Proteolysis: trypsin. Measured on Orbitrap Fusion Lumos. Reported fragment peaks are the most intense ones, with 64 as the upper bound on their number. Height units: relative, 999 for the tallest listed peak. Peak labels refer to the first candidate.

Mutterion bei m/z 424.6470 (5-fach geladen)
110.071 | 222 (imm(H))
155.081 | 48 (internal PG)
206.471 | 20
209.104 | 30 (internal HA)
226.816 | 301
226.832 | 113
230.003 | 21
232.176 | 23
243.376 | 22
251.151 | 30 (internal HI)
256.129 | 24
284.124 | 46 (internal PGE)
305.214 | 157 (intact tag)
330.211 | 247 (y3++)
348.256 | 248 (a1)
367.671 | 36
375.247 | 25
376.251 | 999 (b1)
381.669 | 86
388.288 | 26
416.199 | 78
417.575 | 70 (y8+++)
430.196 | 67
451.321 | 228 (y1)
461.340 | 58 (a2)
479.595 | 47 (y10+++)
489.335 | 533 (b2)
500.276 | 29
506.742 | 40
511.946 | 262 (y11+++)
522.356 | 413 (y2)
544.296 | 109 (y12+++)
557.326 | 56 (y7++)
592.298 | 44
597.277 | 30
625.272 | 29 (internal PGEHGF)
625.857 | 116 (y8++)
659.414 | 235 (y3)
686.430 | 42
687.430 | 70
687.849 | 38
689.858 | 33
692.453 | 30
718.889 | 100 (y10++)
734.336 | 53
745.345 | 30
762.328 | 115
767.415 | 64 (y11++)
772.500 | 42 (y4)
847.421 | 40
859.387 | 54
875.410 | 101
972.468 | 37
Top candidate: (tmtpro)-ALPPGEHGFHIHAK(tmtpro)
Assignment confidence: 99%
PTMs: a TMTpro tag on the N-terminus and a TMTpro tag on K14
Theoretical neutral mass: 2118.1984 Da
Share of listed intensity explained: 73%
Bond coverage: 10 of 13
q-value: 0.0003
Measured neutral mass: 2118.199 Da
Stretches of unproven order: G5-E6, G8-H10